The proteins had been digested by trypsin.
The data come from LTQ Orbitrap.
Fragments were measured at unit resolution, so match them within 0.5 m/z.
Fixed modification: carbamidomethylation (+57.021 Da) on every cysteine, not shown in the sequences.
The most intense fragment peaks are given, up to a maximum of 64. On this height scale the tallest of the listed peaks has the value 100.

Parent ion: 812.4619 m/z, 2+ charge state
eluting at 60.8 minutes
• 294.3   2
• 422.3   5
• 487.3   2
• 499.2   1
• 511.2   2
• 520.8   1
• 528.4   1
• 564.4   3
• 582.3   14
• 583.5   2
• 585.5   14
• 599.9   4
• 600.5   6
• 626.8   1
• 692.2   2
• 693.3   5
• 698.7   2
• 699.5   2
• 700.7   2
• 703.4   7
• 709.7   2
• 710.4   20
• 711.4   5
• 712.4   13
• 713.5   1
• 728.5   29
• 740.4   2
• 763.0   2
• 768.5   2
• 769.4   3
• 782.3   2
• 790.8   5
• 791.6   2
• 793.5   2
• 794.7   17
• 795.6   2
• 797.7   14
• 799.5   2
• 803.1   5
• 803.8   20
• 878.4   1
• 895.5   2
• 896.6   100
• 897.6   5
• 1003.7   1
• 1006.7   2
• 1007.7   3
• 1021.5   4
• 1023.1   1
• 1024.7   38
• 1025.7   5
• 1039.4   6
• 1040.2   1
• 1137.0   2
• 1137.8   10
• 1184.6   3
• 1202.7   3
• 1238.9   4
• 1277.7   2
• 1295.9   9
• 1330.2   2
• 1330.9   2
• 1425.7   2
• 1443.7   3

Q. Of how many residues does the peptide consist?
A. The peptide is 14 residues long.

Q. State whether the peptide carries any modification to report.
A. Yes, it has a heavy SILAC label on R14.

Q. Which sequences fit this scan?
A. VTQGTLQPTLYQIR[Label:13C(6)]
Probability correct: 99%

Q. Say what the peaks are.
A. 422.3 is y(3) | 487.3 is b(5) | 582.3 is b(6)-H2O | 585.5 is y(4) | 600.5 is b(6) | 710.4 is b(7)-H2O | 712.4 is y(12)^2 | 728.5 is b(7) | 799.5 is y(6) | 803.8 is parent-H2O^2 | 896.6 is y(7) | 897.6 is y(7) 13C | 1007.7 is y(8)-NH3 | 1021.5 is b(10)-H2O | 1024.7 is y(8) | 1025.7 is y(8) 13C | 1137.8 is y(9) | 1184.6 is b(11)-H2O | 1202.7 is b(11) | 1238.9 is y(10) | 1295.9 is y(11) | 1425.7 is b(13)-H2O

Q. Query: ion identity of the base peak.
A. m/z 896.6 represents y(7), namely the last 7 residues (PTLYQIR), charge 1+.

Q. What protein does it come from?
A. Protein flightless-1 homolog (Flii, Q9JJ28), residues 1049 to 1062.